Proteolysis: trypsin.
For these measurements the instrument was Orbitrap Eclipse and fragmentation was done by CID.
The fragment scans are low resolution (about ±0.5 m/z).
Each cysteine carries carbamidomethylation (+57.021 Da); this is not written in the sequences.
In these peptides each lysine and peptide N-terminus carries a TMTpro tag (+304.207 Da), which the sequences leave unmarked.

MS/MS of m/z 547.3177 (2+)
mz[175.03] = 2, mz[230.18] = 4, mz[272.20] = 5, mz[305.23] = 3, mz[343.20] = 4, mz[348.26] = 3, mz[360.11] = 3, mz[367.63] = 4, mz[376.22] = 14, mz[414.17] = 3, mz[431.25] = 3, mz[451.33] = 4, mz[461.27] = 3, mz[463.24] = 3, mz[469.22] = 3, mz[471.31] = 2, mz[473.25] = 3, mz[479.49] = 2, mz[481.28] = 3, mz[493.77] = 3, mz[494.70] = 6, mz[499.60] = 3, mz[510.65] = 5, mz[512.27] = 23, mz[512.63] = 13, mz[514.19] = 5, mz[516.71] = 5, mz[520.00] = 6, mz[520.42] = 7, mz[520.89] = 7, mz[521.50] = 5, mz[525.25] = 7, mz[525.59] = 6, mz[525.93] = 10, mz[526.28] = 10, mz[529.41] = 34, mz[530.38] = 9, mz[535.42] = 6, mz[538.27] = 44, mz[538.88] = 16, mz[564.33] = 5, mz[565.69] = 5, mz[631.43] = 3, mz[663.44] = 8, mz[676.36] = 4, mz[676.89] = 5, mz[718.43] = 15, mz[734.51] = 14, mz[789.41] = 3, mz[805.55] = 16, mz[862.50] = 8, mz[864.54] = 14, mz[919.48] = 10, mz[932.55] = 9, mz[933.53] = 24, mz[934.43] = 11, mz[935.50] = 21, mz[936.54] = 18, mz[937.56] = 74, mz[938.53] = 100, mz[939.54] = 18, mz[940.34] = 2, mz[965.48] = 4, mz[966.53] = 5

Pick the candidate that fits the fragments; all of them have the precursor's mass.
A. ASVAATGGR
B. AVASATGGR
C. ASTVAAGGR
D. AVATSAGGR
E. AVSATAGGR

Chosen: C (ASTVAAGGR). Matched b and y ion counts: 10 for A, 8 for B, 14 for C, 8 for D and 9 for E.

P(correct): 99%
Marked peaks:
175.03: y1
431.25: y5
530.38: y6
631.43: y7
718.43: y8
376.22: b1
463.24: b2
564.33: b3
663.44: b4
734.51: b5
805.55: b6
862.50: b7
919.48: b8
272.20: y3-NH3
343.20: y4-NH3
348.26: a1
538.27: parent-H2O^2